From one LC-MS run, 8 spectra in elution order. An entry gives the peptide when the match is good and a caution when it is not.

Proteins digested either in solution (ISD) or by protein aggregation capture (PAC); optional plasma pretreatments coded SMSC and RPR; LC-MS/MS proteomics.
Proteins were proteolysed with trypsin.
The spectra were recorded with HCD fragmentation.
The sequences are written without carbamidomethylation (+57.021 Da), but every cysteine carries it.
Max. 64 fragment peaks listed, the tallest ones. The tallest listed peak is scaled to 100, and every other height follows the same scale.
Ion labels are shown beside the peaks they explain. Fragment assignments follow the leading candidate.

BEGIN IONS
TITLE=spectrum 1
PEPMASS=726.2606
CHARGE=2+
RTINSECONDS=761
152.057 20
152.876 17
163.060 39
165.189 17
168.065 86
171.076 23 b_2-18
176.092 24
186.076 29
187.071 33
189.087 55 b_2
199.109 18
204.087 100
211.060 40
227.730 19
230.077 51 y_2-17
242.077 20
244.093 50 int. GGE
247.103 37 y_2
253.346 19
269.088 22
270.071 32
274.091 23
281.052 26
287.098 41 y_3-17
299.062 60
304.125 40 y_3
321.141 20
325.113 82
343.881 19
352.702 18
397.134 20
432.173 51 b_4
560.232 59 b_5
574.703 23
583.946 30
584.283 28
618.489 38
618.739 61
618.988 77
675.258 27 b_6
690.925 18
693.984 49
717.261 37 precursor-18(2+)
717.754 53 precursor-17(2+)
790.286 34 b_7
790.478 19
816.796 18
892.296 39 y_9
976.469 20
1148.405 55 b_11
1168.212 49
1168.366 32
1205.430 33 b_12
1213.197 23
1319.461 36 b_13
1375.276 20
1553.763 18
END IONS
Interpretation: TSDQQDDDGGEGNN, 0.99
Elemental formula: C52H78N18O31
Calculated monoisotopic mass: 1450.5080 Da
Stretches of unproven order: T1-S2, D3-Q4, D8-E11

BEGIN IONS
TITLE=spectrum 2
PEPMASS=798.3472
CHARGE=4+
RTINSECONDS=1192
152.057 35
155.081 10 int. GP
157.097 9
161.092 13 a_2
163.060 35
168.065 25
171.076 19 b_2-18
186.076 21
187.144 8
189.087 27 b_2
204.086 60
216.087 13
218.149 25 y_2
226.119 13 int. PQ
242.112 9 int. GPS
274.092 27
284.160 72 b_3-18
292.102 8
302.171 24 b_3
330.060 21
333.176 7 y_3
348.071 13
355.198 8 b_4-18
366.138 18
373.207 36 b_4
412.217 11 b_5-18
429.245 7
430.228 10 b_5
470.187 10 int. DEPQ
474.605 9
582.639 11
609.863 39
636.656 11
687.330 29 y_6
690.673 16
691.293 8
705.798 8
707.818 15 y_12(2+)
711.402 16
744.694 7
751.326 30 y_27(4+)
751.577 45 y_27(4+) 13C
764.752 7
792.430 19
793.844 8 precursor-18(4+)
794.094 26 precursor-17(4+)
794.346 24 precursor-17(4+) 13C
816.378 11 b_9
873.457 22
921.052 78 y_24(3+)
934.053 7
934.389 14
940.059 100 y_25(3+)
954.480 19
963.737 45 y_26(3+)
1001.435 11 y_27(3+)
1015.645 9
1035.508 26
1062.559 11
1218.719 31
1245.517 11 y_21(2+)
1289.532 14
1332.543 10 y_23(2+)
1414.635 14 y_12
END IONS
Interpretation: STLAGPSSDDENEEESKPEKEDEPQEDAK, 0.90
Elemental formula: C128H200N34O61
Calculated monoisotopic mass: 3189.3593 Da
Stretches of unproven order: S1-T2, D10-K17, P18-E23, P24-E26, A28-K29

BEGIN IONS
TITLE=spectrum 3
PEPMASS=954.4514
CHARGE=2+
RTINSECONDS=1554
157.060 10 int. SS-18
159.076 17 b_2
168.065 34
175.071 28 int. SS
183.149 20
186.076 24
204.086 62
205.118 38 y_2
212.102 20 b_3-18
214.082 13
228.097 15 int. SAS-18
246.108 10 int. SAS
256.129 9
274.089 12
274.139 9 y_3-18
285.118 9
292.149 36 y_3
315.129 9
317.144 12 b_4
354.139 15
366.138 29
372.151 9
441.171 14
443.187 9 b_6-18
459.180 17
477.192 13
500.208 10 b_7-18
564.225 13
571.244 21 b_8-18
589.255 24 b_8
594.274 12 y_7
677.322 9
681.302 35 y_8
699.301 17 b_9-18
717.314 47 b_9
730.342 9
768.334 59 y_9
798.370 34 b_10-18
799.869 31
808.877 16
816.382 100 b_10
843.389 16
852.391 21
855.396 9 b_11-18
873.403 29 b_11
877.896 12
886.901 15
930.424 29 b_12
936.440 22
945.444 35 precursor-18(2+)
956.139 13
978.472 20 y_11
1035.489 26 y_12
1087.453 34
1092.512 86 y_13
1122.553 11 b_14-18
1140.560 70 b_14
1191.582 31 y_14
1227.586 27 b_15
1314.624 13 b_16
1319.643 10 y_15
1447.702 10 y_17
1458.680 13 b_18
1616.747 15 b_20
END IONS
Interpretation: ASASGSGAQVGGPISSGSSASSV, 0.99
Elemental formula: C75H126N24O34
Calculated monoisotopic mass: 1906.8868 Da
Stretches of unproven order: A1-S2, A3-S4, G5-S6, G7-A8, P13-I14, G17-S18, S19-A20, S22-V23

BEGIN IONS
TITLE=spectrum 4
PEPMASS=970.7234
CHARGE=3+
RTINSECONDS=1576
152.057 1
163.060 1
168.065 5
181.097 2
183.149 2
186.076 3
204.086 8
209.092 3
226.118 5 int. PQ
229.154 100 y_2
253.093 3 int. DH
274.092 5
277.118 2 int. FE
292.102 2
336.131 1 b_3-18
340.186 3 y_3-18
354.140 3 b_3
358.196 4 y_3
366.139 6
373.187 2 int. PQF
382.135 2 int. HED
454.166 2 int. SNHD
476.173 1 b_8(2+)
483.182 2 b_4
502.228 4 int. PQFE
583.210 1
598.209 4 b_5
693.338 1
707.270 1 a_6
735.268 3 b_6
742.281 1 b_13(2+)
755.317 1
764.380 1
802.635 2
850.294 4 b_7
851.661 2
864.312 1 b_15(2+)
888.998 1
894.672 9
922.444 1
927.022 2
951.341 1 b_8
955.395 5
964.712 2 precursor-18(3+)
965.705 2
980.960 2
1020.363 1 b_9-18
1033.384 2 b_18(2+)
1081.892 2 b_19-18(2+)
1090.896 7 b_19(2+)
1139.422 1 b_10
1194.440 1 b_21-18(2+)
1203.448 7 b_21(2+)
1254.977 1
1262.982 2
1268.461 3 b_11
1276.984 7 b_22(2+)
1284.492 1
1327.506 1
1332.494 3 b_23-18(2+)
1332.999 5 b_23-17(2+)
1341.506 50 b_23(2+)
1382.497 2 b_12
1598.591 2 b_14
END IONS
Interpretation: DTHEDHDTSTENTDESNHDPQFEPI, 0.99
Elemental formula: C118H168N34O53
Calculated monoisotopic mass: 2909.1496 Da
Stretches of unproven order: D1-H3, S9-T10, S16-H18, P20-Q21, P24-I25

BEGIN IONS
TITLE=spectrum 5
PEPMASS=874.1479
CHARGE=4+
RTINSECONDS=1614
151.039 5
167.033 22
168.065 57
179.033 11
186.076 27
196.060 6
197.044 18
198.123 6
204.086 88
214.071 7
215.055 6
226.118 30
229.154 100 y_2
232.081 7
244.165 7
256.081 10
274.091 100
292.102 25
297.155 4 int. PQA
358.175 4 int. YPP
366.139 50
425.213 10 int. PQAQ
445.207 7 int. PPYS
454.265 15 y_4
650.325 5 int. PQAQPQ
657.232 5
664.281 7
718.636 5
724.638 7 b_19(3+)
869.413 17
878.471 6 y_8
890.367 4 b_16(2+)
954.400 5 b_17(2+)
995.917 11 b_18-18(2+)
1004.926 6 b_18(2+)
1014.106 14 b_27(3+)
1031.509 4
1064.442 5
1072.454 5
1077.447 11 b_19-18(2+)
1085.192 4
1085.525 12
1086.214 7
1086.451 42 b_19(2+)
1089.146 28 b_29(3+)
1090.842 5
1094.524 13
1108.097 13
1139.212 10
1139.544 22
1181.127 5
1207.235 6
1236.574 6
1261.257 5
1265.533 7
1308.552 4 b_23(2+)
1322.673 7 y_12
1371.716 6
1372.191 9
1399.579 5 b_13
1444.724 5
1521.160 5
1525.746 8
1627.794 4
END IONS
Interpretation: SSEPVREDSSGMHHENQTYPPYSPQAQPQPI, 0.90
Elemental formula: C149H221N43O53S
Calculated monoisotopic mass: 3492.5641 Da
Stretches of unproven order: S1-H13, H14-N16, P20-S23, P24-Q27, P28-Q29, P30-I31

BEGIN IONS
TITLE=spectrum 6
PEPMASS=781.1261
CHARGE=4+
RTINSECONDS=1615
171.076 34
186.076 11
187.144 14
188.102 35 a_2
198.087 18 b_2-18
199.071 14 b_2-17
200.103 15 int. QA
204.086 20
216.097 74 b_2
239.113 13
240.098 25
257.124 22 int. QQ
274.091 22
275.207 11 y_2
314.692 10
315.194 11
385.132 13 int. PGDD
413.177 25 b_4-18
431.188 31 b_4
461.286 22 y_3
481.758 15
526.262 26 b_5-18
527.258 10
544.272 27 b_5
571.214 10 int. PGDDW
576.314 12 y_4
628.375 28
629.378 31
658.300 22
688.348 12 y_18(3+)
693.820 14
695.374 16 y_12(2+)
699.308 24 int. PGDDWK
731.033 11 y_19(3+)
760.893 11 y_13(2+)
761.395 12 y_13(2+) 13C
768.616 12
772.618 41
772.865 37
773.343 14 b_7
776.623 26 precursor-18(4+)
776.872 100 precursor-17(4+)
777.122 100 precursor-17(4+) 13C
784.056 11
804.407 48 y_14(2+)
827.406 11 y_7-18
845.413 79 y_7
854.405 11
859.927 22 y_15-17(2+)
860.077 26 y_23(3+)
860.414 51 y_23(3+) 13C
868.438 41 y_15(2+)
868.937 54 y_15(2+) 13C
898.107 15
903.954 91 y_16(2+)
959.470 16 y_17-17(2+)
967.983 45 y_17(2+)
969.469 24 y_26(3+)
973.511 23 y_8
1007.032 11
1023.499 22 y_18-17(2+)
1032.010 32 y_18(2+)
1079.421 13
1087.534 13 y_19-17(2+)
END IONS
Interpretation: NTNTINN[+0.9840]GTQQQAQSMTTTIKPGDDWKK, 0.90 or NTNTIN[+0.9840]NGTQQQAQSMTTTIKPGDDWKK, 0.05
The peaks do not settle the modification site.
Elemental formula: C129H209N39O49S
Calculated monoisotopic mass: 3120.4782 Da
Stretches of unproven order: N1-T2, N3-T4, N6-N7, G8-T9, T17-I20, P22-D24

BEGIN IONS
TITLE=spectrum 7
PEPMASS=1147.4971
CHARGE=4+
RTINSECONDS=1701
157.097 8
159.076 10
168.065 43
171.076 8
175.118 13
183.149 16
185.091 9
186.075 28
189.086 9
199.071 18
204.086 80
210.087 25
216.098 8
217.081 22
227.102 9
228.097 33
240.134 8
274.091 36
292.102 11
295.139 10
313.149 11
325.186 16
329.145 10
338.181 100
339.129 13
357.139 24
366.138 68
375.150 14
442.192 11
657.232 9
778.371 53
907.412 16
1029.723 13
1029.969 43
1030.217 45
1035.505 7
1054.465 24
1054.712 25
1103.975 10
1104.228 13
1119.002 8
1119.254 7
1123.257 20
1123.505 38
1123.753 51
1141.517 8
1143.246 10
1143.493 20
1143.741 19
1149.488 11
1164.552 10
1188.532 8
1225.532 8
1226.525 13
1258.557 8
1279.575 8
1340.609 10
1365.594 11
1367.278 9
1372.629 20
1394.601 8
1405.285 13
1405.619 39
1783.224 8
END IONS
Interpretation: none found

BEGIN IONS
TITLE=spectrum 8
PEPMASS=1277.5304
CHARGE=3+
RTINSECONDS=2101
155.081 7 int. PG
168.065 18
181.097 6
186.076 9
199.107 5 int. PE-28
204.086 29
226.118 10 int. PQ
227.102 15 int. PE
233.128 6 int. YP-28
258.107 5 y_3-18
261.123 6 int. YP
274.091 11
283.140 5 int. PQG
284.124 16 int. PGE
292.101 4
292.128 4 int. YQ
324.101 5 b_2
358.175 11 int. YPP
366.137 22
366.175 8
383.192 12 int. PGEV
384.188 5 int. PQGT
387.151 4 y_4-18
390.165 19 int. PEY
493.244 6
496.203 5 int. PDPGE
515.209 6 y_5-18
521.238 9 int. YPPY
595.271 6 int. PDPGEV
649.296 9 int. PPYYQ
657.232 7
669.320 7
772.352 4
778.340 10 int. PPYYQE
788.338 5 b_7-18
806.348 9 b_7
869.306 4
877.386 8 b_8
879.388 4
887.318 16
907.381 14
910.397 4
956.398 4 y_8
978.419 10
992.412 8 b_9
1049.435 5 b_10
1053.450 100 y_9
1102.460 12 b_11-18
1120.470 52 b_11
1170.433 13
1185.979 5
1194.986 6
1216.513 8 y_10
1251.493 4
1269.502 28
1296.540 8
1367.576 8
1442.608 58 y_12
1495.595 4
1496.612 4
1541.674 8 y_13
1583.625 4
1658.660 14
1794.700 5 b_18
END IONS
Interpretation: YCPQGTVADGAPSGTGDCPDPGEVPEYPPYYQEEAG, 0.90
Elemental formula: C165H232N40O62S2
Calculated monoisotopic mass: 3829.5672 Da
Stretches of unproven order: Y1-C2, P3-V7, P12-C18, P19-E23, P25-E26, P29-G36